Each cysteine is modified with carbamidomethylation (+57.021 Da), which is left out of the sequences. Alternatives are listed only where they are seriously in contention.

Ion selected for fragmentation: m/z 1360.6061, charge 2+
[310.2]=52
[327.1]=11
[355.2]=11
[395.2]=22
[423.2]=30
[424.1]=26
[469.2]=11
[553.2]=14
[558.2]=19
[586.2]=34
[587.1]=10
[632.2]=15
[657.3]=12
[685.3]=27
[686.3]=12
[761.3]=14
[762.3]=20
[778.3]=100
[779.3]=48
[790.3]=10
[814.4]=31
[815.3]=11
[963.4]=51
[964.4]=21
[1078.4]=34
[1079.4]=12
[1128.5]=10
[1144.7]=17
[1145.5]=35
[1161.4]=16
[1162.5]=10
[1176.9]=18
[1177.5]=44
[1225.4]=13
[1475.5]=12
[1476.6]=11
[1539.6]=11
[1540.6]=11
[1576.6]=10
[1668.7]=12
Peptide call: GFYPPDIYVEWQM[Oxidation]N[Deamidated]GQPQENYK, probability 80% / GFYPPDIYVEWQM[Oxidation]NGQPQ[Deamidated]ENYK, probability 10%
Assignments, taking the likeliest candidate: 310.2 (y2); 553.2 (y4); 778.3 (y6); 963.4 (y8); 1078.4 (y9); 1225.4 (y10); 1539.6 (y12); 1668.7 (y13); 1128.5 (y18 2+); 1176.9 (y19 2+); 790.3 (b7); 762.3 (a7); 761.3 (y6-NH3 or y12-H2O 2+); 779.3 (y6 M+1); 964.4 (y8 M+1); 1079.4 (y9 M+1); 1540.6 (y12 M+1)

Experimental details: The sample derives from Plasmodium berghei ANKA. The protease here was trypsin. Measured on Orbitrap Fusion Lumos. Low-resolution MS/MS; allow 0.5 m/z on fragment masses.